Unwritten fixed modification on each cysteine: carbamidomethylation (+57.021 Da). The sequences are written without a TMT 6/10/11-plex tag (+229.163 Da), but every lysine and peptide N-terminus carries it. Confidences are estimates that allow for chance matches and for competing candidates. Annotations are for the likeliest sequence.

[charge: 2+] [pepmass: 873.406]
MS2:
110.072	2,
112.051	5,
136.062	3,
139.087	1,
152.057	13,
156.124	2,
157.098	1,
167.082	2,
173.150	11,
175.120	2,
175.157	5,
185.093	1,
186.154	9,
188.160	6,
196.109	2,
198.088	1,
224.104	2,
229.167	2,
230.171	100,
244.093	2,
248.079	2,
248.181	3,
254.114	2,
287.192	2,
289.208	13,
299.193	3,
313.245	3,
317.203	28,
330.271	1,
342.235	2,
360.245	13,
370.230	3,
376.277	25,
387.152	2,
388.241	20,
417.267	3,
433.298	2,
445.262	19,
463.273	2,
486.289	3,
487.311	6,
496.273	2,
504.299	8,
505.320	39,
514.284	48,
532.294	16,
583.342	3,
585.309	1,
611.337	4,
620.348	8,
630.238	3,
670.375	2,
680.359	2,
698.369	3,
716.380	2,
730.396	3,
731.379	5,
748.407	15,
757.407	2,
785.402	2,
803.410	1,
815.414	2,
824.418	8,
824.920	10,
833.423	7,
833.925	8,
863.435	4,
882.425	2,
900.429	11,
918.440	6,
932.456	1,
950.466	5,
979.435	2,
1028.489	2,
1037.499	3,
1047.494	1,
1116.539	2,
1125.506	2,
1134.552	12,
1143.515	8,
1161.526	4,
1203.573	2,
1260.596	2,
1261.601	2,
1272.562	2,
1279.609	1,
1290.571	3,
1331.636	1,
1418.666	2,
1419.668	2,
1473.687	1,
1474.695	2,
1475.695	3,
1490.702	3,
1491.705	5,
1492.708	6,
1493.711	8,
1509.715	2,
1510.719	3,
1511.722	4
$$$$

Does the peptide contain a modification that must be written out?
Yes, the peptide is modified: phosphorylation on S4.

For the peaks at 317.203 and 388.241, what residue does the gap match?
Gap of 71.038 observed, consistent with residue mass 71.037 for alanine (A).

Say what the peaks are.
376.277 = y1+, 505.320 = y2+, 620.348 = y3+, 748.407 = y4+, 863.435 = y5+, 950.466 = y6+, 1037.499 = y7+, 1134.552 = y8+, 317.203 = b1+, 388.241 = b2+, 445.262 = b3+, 487.311 = y2-H2O+, 730.396 = y4-H2O+, 731.379 = y4-NH3+, 932.456 = y6-H2O+, 1116.539 = y8-H2O+, 1203.573 = y9-H3PO4+, 1260.596 = y10-H3PO4+, 1331.636 = y11-H3PO4+, 370.230 = b2-H2O+, 514.284 = b4-H3PO4+, 611.337 = b5-H3PO4+, 698.369 = b6-H3PO4+, 785.402 = b7-H3PO4+, 900.429 = b8-H3PO4+, 1028.489 = b9-H3PO4+, 1143.515 = b10-H3PO4+, 1272.562 = b11-H3PO4+, 289.208 = a1+, 360.245 = a2+, 417.267 = a3+, 824.418 = parent-H3PO4++, 157.098 = internal PS-CO, 167.082 = internal PS-H2O, 185.093 = internal PS, 244.093 = internal DQ, 387.152 = internal PSSD, 630.238 = internal PSSDQD, 230.171 = whole tag, 824.920 = parent-H3PO4++ 13C, 1261.601 = y10-H3PO4+ 13C

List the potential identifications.
  SAGS(+79.97)PSSDQDEK	very likely